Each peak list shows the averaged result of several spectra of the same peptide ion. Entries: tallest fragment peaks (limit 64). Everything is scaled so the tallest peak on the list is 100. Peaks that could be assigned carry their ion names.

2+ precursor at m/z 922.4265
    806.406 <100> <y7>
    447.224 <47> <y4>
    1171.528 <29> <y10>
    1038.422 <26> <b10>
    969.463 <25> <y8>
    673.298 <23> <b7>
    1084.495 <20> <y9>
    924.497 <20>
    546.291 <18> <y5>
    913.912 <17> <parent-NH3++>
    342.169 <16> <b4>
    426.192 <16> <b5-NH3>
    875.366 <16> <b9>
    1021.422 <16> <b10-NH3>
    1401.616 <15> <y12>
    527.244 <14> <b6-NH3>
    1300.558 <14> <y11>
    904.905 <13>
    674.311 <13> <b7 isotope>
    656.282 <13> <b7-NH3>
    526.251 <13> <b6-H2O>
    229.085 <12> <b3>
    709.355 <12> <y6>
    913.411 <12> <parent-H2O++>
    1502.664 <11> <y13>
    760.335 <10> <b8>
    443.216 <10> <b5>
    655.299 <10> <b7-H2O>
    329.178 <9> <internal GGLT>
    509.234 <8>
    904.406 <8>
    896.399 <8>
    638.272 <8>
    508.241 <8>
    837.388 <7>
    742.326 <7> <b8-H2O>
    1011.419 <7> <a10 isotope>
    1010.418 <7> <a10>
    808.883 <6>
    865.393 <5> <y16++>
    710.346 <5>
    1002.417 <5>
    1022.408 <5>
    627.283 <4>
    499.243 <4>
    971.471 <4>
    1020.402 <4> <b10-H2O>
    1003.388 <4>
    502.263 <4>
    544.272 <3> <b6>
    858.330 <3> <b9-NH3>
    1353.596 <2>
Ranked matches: {"NGGLTTESDYPYVGSQR": 0.99}
Molecular formula: C78H118N22O30 | Cleavages seen: 12 of 16 | Stretches of unproven order: G14-R17

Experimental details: The biological source of the sample is Zea mays. The data were collected using CID fragmentation.